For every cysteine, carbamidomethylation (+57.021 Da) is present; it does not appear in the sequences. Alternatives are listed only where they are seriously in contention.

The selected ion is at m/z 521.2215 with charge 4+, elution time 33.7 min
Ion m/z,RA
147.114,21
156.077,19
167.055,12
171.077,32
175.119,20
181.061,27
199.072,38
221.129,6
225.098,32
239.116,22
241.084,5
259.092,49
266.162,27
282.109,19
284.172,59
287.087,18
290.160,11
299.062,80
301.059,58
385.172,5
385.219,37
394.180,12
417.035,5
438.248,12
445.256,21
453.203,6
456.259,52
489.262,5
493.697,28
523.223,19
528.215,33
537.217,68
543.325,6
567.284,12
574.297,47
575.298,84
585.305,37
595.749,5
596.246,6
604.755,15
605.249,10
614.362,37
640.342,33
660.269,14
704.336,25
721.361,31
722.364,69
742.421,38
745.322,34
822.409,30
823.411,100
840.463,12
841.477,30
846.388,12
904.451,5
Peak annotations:
147.11 → y1+ +K
284.17 → y2+ +H
385.22 → y3+ +T
456.26 → y4+ +A
585.31 → y5+ +E
745.32 → y6+ +C
846.39 → y7+ +T
287.09 → b2+ +(ac)-DE
493.70 → b7++
537.22 → b8++ +S
266.16 → y2-H2O+
438.25 → y4-H2O+
567.28 → y5-H2O+
528.22 → b8-H2O++
660.27 → b10-H2O++
259.09 → a2+
Best candidate: (ac)-DEYERHNSYTCEATHK
Estimated probability: 0.85
Cleavages seen: 10 of 15; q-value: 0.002; Stretches of unproven order: D1-E2, Y3-N7

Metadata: The biological material was derived from Arabidopsis thaliana. The peptides result from digestion with trypsin. The spectra were recorded on Q Exactive.